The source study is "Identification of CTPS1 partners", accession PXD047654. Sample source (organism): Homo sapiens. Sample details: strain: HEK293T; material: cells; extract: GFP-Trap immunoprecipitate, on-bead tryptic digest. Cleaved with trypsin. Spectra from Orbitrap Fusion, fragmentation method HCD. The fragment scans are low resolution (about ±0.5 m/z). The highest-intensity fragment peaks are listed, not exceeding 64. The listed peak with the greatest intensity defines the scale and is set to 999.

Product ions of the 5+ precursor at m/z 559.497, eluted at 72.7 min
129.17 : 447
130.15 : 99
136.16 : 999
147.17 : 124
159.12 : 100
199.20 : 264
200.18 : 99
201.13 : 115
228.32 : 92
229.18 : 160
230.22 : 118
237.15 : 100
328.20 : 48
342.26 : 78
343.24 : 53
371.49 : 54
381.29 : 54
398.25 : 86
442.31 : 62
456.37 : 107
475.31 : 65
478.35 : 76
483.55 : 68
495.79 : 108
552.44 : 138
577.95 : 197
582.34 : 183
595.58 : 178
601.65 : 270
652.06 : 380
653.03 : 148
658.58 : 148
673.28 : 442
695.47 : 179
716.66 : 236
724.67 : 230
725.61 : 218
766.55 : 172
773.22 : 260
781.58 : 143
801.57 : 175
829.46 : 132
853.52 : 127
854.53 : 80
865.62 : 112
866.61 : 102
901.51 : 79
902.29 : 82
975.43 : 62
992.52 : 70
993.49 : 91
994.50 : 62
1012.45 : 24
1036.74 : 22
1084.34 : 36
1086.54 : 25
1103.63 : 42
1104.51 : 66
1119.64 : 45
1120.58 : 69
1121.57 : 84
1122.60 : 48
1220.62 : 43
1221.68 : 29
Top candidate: YTKFSDSYASVIKALEHSALAINHK (firm)
Mods: none; Chemical formula: C127H197N33O38; Theoretical neutral mass: 2792.4497 Da; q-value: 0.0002; Protein's organism: Homo sapiens; Observed mass: 2792.449 Da
Peaks accounted for:
129.17 : 447 [y1-H2O]
130.15 : 99 [none]
136.16 : 999 [imm(Y)]
147.17 : 124 [y1]
159.12 : 100 [none]
199.20 : 264 [none]
200.18 : 99 [none]
201.13 : 115 [none]
228.32 : 92 [none]
229.18 : 160 [none]
230.22 : 118 [none]
237.15 : 100 [a2]
328.20 : 48 [none]
342.26 : 78 [none]
343.24 : 53 [none]
371.49 : 54 [none]
381.29 : 54 [y3-NH3]
398.25 : 86 [y3]
442.31 : 62 [none]
456.37 : 107 [none]
475.31 : 65 [none]
478.35 : 76 [none]
483.55 : 68 [none]
495.79 : 108 [y9²⁺]
552.44 : 138 [none]
577.95 : 197 [y16³⁺]
582.34 : 183 [y5]
595.58 : 178 [none]
601.65 : 270 [y17³⁺]
652.06 : 380 [y12²⁺]
653.03 : 148 [none]
658.58 : 148 [none]
673.28 : 442 [b12-H2O²⁺ or b12-NH3²⁺]
695.47 : 179 [y6]
716.66 : 236 [y13²⁺]
724.67 : 230 [none]
725.61 : 218 [none]
766.55 : 172 [y7]
773.22 : 260 [y14²⁺]
781.58 : 143 [b14²⁺]
801.57 : 175 [none]
829.46 : 132 [b7]
853.52 : 127 [y8]
854.53 : 80 [y8 13C]
865.62 : 112 [none]
866.61 : 102 [none]
901.51 : 79 [y17²⁺]
902.29 : 82 [none]
975.43 : 62 [b8-NH3]
992.52 : 70 [b8]
993.49 : 91 [none]
994.50 : 62 [none]
1012.45 : 24 [none]
1036.74 : 22 [none]
1084.34 : 36 [y20²⁺]
1086.54 : 25 [none]
1103.63 : 42 [none]
1104.51 : 66 [none]
1119.64 : 45 [y10]
1120.58 : 69 [none]
1121.57 : 84 [none]
1122.60 : 48 [none]
1220.62 : 43 [none]
1221.68 : 29 [none]